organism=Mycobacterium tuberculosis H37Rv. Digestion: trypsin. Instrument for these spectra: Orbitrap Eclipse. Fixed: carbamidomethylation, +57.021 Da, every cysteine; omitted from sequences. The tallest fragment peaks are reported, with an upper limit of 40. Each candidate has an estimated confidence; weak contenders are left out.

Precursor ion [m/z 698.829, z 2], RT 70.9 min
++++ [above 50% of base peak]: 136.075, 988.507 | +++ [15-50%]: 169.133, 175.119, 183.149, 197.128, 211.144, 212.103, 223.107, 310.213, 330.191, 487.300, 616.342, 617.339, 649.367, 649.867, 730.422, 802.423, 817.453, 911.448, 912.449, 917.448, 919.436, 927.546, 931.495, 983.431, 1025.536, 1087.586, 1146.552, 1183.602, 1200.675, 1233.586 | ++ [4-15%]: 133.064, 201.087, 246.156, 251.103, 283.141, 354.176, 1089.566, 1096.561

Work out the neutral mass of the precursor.
It comes to 1395.643 Da, via (m/z − 1.00728) × 2.

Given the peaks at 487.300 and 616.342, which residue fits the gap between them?
Peak-to-peak difference 129.042; matches glutamate (E), residue mass 129.043.

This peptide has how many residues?
Length: 12 residues.

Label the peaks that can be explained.
175.119 y1, 246.156 y2, 487.300 y4, 616.342 y5, 802.423 y6, 917.448 y7, 1146.552 y10, 1233.586 y11, 251.103 b2, 223.107 a2, 136.075 imm. Y

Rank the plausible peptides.
YSGTADWEQIAR, probability 0.99

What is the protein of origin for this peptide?
Probable tRNA-dihydrouridine synthase (dus, P9WNS7), residues 200 to 211.